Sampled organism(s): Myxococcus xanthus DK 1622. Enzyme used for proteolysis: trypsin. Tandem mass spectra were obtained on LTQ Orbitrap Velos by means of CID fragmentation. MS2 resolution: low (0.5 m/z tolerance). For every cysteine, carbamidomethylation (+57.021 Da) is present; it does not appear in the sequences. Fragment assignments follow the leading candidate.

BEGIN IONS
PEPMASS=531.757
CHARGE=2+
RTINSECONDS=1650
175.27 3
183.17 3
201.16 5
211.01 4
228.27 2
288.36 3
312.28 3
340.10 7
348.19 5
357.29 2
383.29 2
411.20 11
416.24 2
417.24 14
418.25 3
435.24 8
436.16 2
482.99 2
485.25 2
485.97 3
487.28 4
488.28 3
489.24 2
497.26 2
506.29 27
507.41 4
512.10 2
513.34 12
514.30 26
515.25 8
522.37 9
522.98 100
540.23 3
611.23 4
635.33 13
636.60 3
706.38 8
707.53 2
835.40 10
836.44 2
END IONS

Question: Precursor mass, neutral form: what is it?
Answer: Result 1061.499 Da; calc: (m/z − 1.00728) × 2.

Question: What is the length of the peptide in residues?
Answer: A total of 11 residues.

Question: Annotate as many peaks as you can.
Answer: y(4) (348.19); y(5) (435.24); y(6) (506.29); y(7) (635.33); y(8) (706.38); y(9) (835.40); b(2) (228.27); b(3) (357.29); y(5)-18 (417.24); b(2)-17 (211.01); b(3)-17 (340.10); b(4)-17 (411.20); b(5)-17 (540.23); b(6)-17 (611.23); precursor-18^2+ (522.98); y(5) iso1 (436.16); y(6) iso1 (507.41); y(8) iso1 (707.53); y(9) iso1 (836.44)

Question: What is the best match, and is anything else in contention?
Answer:
1. QVEAEASGGSK | very strong, 99%

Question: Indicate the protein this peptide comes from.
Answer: Lipoprotein (MXAN_0022, Q1DGB8), residues 163 to 173.

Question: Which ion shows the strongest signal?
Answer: What appears at m/z 522.98 is precursor-18^2+, namely the whole peptide after loss of water.